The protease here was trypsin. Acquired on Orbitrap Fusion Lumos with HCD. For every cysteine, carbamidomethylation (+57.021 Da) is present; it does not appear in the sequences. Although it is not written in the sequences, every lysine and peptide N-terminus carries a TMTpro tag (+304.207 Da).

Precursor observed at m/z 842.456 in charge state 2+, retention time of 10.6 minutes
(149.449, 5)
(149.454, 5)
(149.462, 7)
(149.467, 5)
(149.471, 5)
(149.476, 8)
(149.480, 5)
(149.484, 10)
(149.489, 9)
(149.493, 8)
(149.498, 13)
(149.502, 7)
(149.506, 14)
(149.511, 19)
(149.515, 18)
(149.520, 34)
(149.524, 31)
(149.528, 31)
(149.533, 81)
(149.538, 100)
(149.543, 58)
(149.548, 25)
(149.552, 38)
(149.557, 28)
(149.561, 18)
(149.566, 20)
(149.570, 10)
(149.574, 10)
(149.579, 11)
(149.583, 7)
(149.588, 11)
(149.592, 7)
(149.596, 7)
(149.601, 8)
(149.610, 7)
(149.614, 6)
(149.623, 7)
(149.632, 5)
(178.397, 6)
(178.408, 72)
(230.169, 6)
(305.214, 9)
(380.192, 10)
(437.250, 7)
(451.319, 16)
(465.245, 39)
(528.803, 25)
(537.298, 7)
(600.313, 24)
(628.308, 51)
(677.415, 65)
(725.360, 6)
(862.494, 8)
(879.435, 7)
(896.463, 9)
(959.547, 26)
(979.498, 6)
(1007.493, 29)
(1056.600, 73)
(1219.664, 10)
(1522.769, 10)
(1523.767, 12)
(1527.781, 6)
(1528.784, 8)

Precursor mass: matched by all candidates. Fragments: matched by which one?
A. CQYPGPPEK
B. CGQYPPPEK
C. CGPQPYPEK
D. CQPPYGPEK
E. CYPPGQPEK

The peptide is CYPPGQPEK (E).

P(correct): 99%
Peak identities:
y1	451.319
y3	677.415
y5	862.494
y6	959.547
y7	1056.600
y7(2+)	528.803
y8	1219.664
b1	465.245
b2	628.308
b3	725.360
b5	879.435
b6	1007.493
a1	437.250
a2	600.313
a6	979.498
int PPGQ	380.192
whole tag	305.214